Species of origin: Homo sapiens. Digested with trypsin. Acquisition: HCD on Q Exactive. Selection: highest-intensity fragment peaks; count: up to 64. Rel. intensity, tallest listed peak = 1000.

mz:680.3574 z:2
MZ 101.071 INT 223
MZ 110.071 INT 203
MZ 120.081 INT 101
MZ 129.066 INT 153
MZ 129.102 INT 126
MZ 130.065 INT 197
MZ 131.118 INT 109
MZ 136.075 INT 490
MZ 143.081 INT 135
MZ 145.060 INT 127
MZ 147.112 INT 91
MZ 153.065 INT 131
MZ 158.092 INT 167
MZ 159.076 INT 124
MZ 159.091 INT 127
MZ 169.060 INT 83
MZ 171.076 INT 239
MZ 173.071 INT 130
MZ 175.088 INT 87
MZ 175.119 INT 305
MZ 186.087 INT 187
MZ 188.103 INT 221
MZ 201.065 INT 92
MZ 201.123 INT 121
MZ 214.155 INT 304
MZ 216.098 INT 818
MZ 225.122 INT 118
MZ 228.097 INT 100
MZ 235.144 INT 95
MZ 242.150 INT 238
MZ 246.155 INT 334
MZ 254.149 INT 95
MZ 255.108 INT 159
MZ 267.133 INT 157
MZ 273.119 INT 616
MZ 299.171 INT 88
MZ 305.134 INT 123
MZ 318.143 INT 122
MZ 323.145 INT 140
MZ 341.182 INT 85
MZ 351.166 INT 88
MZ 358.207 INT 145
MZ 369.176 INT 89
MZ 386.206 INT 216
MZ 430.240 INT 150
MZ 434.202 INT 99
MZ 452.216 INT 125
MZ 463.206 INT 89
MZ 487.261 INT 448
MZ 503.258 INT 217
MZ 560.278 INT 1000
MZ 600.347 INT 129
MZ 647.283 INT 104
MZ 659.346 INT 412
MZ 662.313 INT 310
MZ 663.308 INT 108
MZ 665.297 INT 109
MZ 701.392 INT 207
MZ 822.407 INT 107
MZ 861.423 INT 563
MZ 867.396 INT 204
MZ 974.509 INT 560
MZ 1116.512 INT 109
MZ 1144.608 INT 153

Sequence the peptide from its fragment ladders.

The 2+ precursor at m/z 680.3574 corresponds to a neutral mass of 1358.700 Da.

y ions: C-terminus first, starting mass water plus a proton (19.018):
y1 175.119: +156.101 = R
y? 430.240: +255.121 = residues left unassigned
y? 487.261: +57.021 = G
y? 600.347: +113.086 = L/I
y? 701.392: +101.045 = T
y? 861.423: +160.031 = C(+57.02)
y? 974.509: +113.086 = L/I
y? 1144.608: +170.099 = a gap that could be A + V, or G + L/I
Remainder from the last y ion to MH+: 215.10 = a gap that could be N + T, or Q + S

The b-ion series, read from the N-terminus, with a start of 1.007 (one proton):
b2 216.098: +215.091 = a gap that could be N + T, or Q + S
b3 273.119: +57.021 = G
b4 386.206: +113.087 = L/I

From these steps alone: [215.091 Da]GLLC[Carbamidomethyl]TLG[255.121 Da]R. Leu and Ile weigh the same, so both are written L.

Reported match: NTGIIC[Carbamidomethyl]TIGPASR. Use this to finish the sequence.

NT accounts for the 215.091 gap (calc. 215.091).
PAS accounts for the 255.121 gap (calc. 255.122).
The peptide's calculated mass is 1358.698 Da.

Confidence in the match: firm
Assignments:
158.09: y1-NH3
175.12: y1
188.10: a2
216.10: b2
255.11: b3-H2O
273.12: b3
358.21: a4
369.18: b4-NH3
386.21: b4
430.24: y4
487.26: y5
600.35: y6
701.39: y7
861.42: y8
974.51: y9
1144.61: y11